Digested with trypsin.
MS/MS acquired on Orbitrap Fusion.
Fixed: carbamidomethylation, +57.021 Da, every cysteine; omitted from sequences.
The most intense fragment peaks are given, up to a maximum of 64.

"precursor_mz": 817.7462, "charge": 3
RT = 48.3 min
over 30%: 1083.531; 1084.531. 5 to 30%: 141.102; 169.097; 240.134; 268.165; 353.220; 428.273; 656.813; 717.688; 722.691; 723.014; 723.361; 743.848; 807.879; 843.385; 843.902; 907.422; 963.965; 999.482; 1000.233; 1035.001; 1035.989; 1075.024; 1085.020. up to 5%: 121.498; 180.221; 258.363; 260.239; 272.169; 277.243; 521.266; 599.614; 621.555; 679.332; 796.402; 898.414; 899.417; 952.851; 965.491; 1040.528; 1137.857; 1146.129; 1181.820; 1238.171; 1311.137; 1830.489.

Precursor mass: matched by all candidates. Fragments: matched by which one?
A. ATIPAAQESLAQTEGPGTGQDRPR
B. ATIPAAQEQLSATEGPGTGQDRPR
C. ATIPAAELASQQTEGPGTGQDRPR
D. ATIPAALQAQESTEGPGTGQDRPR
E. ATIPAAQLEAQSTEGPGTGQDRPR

Candidate D. The b and y ion matches total 7 for A, 7 for B, 7 for C, 12 for D and 9 for E.

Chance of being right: 99%
Peak labels: 141.102 -> internal PA-CO, 169.097 -> internal PA, 240.134 -> internal PAA, 268.165 -> b(3)-H2O, 272.169 -> y(2), 353.220 -> internal IPAA, 428.273 -> y(3), 679.332 -> y(13)++, 722.691 -> y(21)+++, 743.848 -> y(14)++, 807.879 -> y(15)++, 843.385 -> y(16)++, 898.414 -> y(17)-H2O++, 907.422 -> y(17)++, 963.965 -> y(18)++, 965.491 -> y(9)-H2O, 999.482 -> y(19)++, 1035.001 -> y(20)++, 1040.528 -> y(10), 1075.024 -> y(21)-NH3++, 1083.531 -> y(21)++